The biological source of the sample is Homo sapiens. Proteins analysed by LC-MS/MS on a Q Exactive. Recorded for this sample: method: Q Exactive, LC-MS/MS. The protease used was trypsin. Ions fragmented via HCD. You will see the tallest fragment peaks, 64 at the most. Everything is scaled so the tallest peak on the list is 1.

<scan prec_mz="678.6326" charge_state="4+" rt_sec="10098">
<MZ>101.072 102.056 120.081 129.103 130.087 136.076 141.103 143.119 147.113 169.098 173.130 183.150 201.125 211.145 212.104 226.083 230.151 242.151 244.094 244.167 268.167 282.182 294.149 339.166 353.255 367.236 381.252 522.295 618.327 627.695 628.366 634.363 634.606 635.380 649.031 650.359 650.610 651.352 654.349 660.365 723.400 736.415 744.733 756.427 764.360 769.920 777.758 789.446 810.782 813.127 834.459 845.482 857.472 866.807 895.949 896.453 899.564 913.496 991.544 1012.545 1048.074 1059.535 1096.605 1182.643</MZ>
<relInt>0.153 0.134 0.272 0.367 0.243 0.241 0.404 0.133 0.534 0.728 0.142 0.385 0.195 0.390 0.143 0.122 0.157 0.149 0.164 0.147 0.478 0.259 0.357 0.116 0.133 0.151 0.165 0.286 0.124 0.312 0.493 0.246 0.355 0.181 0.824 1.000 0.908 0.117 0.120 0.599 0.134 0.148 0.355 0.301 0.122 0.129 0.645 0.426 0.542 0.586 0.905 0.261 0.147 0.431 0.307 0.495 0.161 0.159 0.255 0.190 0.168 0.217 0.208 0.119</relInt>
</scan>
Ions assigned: [(147.11, "y1"), (294.15, "y2"), (618.33, "y5"), (660.37, "y11^2"), (649.03, "y16^3"), (744.73, "y19^3"), (777.76, "y20^3"), (810.78, "y21^3"), (834.46, "y22^3"), (866.81, "y23^3"), (650.36, "y23^4"), (211.15, "b2"), (282.18, "b3"), (381.25, "b4"), (129.10, "y1-H2O"), (130.09, "y1-NH3"), (230.15, "y2-CH4SO"), (628.37, "y11-CH4SO^2"), (651.35, "y11-H2O^2"), (736.42, "b14-H2O^2"), (183.15, "a2"), (353.26, "a4"), (268.17, "int(PAV)"), (367.24, "int(PAVV)"), (102.06, "imm E"), (136.08, "imm Y"), (650.61, "y23^4 isotope")]
Putative peptide: LPAVVTADLRLNEPRYATLPNIM[Oxidation]K
Confidence: 90%
Alternatives: nothing close
Molecular formula: C121H203N33O35S
Calculated mass: 2710.4840 Da
Precursor error: +6.4 ppm
Share of listed intensity explained: 56%
Protein: Electron transfer flavoprotein subunit beta (ETFB, P38117)
Position in protein: 177-200
Observed mass: 2710.501 Da
Order not shown by the fragments: T6-D8, L9-E13, P14-L19, P20-I22